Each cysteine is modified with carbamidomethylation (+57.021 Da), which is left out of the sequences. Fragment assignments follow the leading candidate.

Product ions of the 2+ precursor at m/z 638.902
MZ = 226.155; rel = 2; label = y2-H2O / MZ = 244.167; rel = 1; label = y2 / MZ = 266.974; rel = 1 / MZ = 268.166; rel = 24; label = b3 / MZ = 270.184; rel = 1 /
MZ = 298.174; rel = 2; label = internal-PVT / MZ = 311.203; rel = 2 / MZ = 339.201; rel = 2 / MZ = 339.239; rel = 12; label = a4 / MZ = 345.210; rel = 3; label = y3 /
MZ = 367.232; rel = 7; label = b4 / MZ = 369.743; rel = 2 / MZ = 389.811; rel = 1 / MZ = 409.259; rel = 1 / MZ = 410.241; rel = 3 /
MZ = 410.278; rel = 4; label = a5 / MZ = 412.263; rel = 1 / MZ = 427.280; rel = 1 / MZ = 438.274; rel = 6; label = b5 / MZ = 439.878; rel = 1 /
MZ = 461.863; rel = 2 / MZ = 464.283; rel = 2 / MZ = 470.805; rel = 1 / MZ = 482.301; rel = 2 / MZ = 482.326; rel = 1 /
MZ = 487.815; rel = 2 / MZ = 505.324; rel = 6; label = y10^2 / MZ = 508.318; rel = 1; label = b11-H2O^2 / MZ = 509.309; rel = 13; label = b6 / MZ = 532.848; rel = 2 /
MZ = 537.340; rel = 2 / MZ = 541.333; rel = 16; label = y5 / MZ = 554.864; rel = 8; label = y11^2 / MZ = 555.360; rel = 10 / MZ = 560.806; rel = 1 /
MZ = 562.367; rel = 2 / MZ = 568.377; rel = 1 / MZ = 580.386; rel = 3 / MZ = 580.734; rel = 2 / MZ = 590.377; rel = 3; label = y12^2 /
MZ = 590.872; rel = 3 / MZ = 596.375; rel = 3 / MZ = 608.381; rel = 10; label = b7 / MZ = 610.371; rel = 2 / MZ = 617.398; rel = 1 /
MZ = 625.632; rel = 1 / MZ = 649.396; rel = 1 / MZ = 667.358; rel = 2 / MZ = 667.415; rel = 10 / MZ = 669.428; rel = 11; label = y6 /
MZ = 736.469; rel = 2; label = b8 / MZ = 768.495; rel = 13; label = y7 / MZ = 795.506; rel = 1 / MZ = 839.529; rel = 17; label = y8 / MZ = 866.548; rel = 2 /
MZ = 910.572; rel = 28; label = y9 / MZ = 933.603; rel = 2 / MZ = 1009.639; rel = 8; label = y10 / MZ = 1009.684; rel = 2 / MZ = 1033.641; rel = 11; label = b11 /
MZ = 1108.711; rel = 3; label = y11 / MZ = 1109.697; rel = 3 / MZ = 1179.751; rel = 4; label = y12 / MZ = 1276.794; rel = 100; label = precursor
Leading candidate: PAVVAAVKPVTPK, 99%
Share of listed intensity explained: 78%

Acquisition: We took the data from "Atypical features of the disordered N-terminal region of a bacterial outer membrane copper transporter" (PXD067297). The material is from Caulobacter vibrioides NA1000. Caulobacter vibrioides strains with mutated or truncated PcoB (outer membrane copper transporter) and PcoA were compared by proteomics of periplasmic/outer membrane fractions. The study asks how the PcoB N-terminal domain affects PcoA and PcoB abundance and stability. The sample: strain: NA1000; medium: PYE. Protease for the digest: trypsin. MS/MS acquired on timsTOF Pro.